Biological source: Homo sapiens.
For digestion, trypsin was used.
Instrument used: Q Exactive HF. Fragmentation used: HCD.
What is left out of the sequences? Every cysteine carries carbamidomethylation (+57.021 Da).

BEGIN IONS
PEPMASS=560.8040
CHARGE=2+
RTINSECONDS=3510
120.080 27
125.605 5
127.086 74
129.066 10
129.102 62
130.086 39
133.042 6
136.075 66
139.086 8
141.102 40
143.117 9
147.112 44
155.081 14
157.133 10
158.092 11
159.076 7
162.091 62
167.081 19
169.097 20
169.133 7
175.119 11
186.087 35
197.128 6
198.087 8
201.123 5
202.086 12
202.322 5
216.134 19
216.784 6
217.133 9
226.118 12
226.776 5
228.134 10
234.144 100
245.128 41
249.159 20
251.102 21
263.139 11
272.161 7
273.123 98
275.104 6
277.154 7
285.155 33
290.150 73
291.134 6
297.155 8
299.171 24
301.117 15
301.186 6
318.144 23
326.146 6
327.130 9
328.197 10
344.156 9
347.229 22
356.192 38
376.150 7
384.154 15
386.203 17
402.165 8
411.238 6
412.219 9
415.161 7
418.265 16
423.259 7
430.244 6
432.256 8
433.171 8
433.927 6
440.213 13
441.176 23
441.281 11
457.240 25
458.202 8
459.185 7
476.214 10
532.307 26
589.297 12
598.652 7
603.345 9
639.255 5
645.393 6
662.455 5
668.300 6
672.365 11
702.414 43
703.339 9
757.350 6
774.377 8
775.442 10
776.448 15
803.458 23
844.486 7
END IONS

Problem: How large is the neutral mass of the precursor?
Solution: Mass (neutral) 1119.593 Da, computed as (m/z − 1.00728) × 2.

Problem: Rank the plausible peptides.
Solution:
#1 (+26.02)-QYTGINAISK, probability 0.85

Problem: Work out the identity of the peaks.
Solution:
* 127.086 = a_1
* 129.102 = y_1-H2O
* 130.086 = y_1-NH3
* 136.075 = Imm-Y
* 147.112 = y_1
* 155.081 = b_1
* 216.134 = y_2-H2O
* 234.144 = y_2
* 272.161 = int. TGI
* 285.155 = int. GIN
* 290.150 = a_2
* 299.171 = int. INA
* 301.117 = b_2-NH3
* 318.144 = b_2
* 347.229 = y_3
* 356.192 = int. GINA
* 386.203 = int. TGIN
* 402.165 = b_3-NH3
* 418.265 = y_4
* 458.202 = b_4-H2O
* 459.185 = b_4-NH3
* 476.214 = b_4
* 532.307 = y_5
* 589.297 = b_5
* 645.393 = y_6
* 702.414 = y_7
* 703.339 = b_6
* 757.350 = b_7-NH3
* 774.377 = b_7
* 803.458 = y_8

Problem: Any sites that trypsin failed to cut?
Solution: No missed sites.

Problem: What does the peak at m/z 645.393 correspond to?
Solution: That peak, m/z 645.393, is y_6: the last 6 residues (INAISK), charge 1+.

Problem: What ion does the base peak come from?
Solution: Ion y_2 is the peak at m/z 234.144: the last 2 residues (SK), charge 1+.

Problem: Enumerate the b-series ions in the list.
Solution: b1, b2, b4, b5, b6 and b7.